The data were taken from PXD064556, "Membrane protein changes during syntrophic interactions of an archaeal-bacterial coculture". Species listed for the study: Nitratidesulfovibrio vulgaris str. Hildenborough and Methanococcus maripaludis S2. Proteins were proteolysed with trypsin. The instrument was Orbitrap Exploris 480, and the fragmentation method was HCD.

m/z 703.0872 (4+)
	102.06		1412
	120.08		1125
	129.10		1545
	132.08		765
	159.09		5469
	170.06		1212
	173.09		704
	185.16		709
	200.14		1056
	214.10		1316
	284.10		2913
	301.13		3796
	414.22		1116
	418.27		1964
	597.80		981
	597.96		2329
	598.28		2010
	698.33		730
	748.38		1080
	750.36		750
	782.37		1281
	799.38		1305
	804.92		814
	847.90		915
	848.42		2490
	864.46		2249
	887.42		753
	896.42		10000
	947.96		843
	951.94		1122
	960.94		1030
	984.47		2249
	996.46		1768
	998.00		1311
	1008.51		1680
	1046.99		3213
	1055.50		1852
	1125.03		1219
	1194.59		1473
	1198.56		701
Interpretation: WNIFGVTAEPMGKDHAASGGSYDTGIK
Certainty: very likely, 90%
Alternative assignments: none close
Chemical formula: C124H185N33O40S
Theoretical neutral mass: 2808.3177 Da
Precursor error: +0.7 ppm
Species: Methanococcus maripaludis
Ion assignments: {"E immonium": 102.06, "F immonium": 120.08, "y1-H2O": 129.10, "W immonium": 159.09, "internal TA": 173.09, "b2-NH3": 284.10, "b2": 301.13, "b3": 414.22, "y4": 418.27, "y18^3": 597.96, "y21^3": 698.33, "y23^3": 750.36, "y16^2": 782.37, "y24^3": 799.38, "y17^2": 847.90, "y18-H2O^2": 887.42, "y18^2": 896.42, "b18-H2O^2": 947.96, "y19-H2O^2": 951.94, "y19^2": 960.94, "y10": 984.47, "y20^2": 996.46, "y21^2": 1046.99, "y11": 1055.50, "y23^2": 1125.03, "y24^2": 1198.56}